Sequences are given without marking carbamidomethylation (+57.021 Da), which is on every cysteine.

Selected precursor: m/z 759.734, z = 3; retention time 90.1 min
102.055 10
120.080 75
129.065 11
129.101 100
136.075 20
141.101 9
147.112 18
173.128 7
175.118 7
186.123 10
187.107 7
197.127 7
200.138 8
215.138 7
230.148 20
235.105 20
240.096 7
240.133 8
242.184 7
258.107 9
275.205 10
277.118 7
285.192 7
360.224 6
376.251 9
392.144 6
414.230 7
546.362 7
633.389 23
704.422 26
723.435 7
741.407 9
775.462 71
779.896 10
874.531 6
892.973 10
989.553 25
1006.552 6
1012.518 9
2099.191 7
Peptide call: (+43.01)-LKELEQIDFEDVAASGLTKK
Confidence: likely
Fragment matches:
102.055: immonium E
120.080: immonium F
129.101: a1
147.112: y1
197.127: internal-LT-H2O
215.138: internal-LT
230.148: internal-TK
240.096: internal-EQ-H2O
258.107: internal-EQ
275.205: y2
277.118: internal-FE
285.192: b2
376.251: y3
392.144: internal-DFE
414.230: b3
546.362: y5
633.389: y6
704.422: y7
775.462: y8
874.531: y9
989.553: y10
1012.518: b8

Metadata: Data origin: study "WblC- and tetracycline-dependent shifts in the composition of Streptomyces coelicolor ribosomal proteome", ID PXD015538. The analysed material came from Streptomyces coelicolor A3(2). Cleavage enzyme: trypsin. The measurements used Q Exactive as the mass spectrometer and HCD for fragmentation.